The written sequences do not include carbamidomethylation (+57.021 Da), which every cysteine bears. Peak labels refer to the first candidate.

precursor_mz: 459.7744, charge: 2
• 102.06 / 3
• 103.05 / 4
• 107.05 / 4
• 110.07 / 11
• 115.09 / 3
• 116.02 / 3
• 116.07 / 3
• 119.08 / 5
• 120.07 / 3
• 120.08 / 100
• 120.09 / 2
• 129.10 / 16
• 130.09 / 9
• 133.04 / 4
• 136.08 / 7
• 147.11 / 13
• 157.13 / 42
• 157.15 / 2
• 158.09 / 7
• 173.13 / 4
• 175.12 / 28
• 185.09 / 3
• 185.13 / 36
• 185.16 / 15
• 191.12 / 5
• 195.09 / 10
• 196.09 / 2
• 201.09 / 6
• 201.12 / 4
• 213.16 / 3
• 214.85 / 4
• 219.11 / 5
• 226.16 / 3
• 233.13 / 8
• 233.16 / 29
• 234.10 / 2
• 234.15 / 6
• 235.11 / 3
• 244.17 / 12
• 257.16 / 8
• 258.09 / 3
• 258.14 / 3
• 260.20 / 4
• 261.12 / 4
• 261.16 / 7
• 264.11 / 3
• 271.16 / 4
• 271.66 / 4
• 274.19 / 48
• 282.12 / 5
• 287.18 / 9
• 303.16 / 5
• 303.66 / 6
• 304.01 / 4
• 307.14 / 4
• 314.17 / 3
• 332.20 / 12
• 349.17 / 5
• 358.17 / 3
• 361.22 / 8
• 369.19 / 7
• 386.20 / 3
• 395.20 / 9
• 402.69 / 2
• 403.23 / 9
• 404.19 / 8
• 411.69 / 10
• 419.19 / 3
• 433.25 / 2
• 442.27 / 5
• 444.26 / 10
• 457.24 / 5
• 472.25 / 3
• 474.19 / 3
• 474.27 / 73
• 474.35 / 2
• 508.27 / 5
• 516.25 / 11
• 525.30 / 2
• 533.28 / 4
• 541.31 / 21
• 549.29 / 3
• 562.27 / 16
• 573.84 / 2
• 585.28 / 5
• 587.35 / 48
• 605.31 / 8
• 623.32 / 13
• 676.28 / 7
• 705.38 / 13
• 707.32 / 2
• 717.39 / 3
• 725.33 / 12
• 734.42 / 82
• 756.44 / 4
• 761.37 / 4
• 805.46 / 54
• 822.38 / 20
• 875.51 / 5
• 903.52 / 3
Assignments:
y1: 175.12
y2: 274.19
y3: 403.23
y4: 474.27
y5: 587.35
y6: 734.42
y7: 805.46
b2: 185.13
b3: 332.20
y1-NH3: 158.09
y2-NH3: 257.16
y4-NH3: 457.24
y6-NH3: 717.39
a2: 157.13
AF-CO internal: 191.12
AE internal: 201.09
AF internal: 219.11
FI-CO internal: 233.16
FI internal: 261.16
IAE internal: 314.17
immonium E: 102.06
immonium F: 120.08
Putative peptide: IAFIAEVR
Certainty: high, 99%
Chemical formula: C43H71N11O11 | Error: +0.9 ppm | Share of listed intensity explained: 57% | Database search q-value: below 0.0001 | Organism: Helicobacter cinaedi

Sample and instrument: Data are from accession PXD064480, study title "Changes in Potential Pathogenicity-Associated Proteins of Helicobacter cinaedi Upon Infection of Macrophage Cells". The sample is from Helicobacter cinaedi CCUG 18818 = ATCC BAA-847. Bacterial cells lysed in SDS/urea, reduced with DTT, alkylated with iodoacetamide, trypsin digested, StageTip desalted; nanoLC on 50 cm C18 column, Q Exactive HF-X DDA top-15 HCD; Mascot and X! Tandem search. Digestion was done with trypsin.